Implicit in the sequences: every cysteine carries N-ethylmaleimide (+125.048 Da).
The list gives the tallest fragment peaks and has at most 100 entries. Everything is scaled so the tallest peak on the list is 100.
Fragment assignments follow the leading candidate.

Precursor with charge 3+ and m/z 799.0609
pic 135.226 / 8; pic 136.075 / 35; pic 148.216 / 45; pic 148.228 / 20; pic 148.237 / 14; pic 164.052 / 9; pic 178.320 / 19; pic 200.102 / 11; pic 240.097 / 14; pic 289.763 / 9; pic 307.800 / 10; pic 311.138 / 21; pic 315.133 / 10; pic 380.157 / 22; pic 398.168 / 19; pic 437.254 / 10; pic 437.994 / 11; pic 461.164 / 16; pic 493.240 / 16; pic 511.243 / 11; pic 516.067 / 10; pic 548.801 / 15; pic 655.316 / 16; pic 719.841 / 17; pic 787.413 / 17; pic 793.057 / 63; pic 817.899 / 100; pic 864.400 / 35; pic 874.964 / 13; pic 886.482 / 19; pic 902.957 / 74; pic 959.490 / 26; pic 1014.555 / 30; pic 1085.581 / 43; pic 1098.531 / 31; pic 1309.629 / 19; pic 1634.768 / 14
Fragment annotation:
* 864.40 = y6
* 1309.63 = y10
* 655.32 = y10^2+
* 719.84 = y11^2+ +E
* 1634.77 = y13 +PV
* 817.90 = y13^2+
* 902.96 = y15^2+ +GL
* 959.49 = y16^2+ +L
* 1098.53 = y18^2+ +DY
* 200.10 = b2 +QA
* 315.13 = b3 +D
* 311.14 = y4-17^2+
* 461.16 = b4-17
* 793.06 = precursor-18^3+
* 136.08 = imm(Y)
Putative IDs:
#1 QADYLGLPVEGPYKPEHYRY - 90%
Mods: none | Share of listed intensity explained: 56% | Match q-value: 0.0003 | Specificity: one end was not made by the enzyme | Residues whose order the peaks leave open: Q1-A2, G6-L7, P8-V9, G11-K14, P15-Y20

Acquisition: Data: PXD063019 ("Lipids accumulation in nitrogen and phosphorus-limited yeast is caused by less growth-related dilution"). The study's record names Yarrowia lipolytica and Rhodotorula toruloides. Conditions of this sample: strain: IFO0880; material: cells; method: label-free data-dependent acquisition, Orbitrap Fusion Lumos. Protein cleavage by trypsin. Fragmentation by HCD.